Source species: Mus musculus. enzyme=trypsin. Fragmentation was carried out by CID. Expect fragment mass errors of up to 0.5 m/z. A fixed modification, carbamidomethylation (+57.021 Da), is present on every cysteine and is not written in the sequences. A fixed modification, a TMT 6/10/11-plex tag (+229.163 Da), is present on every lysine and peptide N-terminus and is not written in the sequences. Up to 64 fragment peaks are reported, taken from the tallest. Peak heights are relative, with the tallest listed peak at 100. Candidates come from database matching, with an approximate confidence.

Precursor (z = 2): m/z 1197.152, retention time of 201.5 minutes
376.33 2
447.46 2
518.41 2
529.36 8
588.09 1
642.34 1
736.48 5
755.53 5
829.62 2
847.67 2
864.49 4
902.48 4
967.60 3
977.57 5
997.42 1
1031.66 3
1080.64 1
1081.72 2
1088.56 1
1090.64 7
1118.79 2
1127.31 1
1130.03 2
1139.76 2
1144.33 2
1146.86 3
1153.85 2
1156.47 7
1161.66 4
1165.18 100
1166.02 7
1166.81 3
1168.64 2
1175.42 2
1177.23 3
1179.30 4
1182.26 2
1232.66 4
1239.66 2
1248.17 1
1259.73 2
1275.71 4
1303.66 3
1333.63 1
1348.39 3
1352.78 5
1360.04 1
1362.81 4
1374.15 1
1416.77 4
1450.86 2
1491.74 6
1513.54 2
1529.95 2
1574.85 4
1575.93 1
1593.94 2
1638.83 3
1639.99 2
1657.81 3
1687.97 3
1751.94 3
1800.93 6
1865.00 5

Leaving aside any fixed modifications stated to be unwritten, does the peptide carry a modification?
Yes, record oxidation on M6.

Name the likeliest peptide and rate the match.
ALDLLM[Oxidation]ESNAIIQSMAAK [90%]

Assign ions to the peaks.
  376.33 y1+
  529.36 b3+
  736.48 y5+
  755.53 b5+
  864.49 y6+
  902.48 b6+
  977.57 y7+
  1031.66 b7+
  1161.66 y9+
  1232.66 b9+
  1303.66 b10+
  1362.81 y11+
  1416.77 b11+
  1491.74 y12+
  1529.95 b12+
  1638.83 y13+
  1657.81 b13+
  1751.94 y14+
  1865.00 y15+

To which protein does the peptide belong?
2-amino-3-ketobutyrate coenzyme A ligase, mitochondrial (Gcat, O88986), residues 306 to 323.

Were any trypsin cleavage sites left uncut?
None present.